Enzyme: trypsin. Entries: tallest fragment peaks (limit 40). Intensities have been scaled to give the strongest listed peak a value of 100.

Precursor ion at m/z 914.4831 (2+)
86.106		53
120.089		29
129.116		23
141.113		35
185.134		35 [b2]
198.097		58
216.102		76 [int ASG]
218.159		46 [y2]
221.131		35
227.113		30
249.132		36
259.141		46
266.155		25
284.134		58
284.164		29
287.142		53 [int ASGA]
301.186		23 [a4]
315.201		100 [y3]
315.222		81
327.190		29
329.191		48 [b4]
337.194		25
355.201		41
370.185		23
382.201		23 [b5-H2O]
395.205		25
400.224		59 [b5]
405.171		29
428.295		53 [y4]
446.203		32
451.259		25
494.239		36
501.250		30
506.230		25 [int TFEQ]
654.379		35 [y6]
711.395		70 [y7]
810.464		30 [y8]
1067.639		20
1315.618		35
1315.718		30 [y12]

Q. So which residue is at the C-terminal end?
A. Lysine, K.

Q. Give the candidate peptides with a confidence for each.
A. LASGAITFEQVGPELPAK
Match probability: 99%

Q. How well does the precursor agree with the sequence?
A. Error -14.3 ppm vs. calculated m/z 914.4962.

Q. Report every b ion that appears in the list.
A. b2, b4 and b5.